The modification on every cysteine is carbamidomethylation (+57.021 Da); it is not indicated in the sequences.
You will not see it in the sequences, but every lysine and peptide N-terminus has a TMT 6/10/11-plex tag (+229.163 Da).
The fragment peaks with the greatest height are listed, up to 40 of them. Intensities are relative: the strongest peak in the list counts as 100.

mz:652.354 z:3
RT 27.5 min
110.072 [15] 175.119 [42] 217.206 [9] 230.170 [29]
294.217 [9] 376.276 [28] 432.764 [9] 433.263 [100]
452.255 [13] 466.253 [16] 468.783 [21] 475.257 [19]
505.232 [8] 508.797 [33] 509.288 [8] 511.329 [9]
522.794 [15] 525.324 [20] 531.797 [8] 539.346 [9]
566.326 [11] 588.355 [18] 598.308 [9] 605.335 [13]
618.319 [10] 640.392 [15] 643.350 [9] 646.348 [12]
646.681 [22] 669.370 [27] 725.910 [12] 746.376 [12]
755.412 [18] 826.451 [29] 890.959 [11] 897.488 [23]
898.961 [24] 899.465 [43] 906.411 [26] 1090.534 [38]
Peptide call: KYDAICQINSER
Confidence: 0.99
Modifications: only the fixed ones
Molecular formula: C78[13C]8H141N21[15N]2O26S
Intensity explained: 55%
Bonds covered: 9 of 11
Neutral mass: 1954.040 Da
Fragment assignments:
175.119 y1
505.232 y4
618.319 y5
746.376 y6
906.411 y7
1090.534 y9
294.217 b1²⁺
433.263 b3²⁺
468.783 b4²⁺
525.324 b5²⁺
605.335 b6²⁺
669.370 b7²⁺
725.910 b8²⁺
826.451 b10²⁺
890.959 b11²⁺
646.348 precursor-H2O³⁺
646.681 precursor-NH3³⁺
230.170 whole tag

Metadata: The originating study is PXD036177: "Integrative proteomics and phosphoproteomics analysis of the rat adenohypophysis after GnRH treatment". Sample organism: Rattus norvegicus. Recorded for this sample: material: adenohypophysis; multiplexed conditions: negative control and GnRH (gonadorelin) treated. Proteins were cut into peptides with trypsin. Fragmentation: HCD; instrument: Q Exactive HF.